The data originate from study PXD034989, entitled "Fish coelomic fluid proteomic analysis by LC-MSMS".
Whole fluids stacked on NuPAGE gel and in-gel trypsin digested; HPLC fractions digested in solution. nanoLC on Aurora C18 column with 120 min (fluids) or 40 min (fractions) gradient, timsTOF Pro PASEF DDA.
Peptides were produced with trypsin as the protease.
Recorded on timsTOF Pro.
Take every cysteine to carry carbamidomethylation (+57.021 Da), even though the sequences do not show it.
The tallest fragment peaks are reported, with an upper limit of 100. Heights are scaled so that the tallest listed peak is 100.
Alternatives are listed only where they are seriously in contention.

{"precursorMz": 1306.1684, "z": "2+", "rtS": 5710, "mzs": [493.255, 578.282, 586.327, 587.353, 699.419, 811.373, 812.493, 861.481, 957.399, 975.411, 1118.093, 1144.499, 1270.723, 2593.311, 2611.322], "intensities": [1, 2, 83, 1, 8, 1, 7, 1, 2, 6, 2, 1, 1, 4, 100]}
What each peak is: y(6) at 586.327 | y(7) +I at 699.419 | y(8) +L at 812.493 | b(5) at 578.282 | b(8) +SYM(ox) at 975.411 | b(8)-H2O at 957.399 | precursor at 2611.322
Interpretation: TEFLSSYM(ox)PATVDDIILIPGSLGR
Estimated probability: 0.60
Competing matches: n/a
Precursor neutral mass: 2610.322 Da